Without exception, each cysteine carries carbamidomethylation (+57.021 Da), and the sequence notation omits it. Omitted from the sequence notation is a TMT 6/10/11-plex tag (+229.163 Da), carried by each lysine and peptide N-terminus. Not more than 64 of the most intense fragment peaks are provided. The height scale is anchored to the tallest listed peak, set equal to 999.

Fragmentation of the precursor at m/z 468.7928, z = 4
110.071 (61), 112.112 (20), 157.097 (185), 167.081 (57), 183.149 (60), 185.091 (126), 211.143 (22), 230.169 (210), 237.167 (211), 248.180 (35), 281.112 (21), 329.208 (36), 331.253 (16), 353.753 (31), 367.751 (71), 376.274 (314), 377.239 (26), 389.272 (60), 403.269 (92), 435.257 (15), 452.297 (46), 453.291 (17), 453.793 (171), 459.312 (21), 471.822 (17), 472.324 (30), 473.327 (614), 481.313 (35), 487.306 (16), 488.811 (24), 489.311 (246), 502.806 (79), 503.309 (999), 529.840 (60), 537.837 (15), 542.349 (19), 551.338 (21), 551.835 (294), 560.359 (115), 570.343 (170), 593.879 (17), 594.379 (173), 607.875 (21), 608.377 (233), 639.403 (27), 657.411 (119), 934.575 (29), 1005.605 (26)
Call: FKAEAPLPSPK
Est. probability: 0.99
Also possible: none in contention
Elemental formula: C80[13C]12H149N16[15N]3O21
Cleavages seen: 10 of 10
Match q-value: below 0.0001
Protein match: AHNAK nucleoprotein (Ahnak, E9Q616)
Location: 4882-4892
Organism: Mus musculus
Residues the ladder does not order: none
Labelled peaks:
503.309 → b5^2+
473.327 → y2
376.274 → y1
551.835 → b6^2+
608.377 → b7^2+
237.167 → y2^2+
230.169 → intact tag
157.097 → internal-PS-CO
185.091 → internal-PS
657.411 → y4
560.359 → y3
403.269 → b3^2+
367.751 → b2^2+
183.149 → internal-PL-CO
167.081 → internal-PS-H2O
329.208 → y4^2+
934.575 → b4
639.403 → y4-H2O
1005.605 → b5
377.239 → b1
211.143 → internal-PL
542.349 → y3-H2O

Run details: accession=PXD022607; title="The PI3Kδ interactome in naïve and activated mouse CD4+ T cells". Source species: Mus musculus. Digestion enzyme: trypsin. MS2 spectra: HCD, acquired on Q Exactive Plus.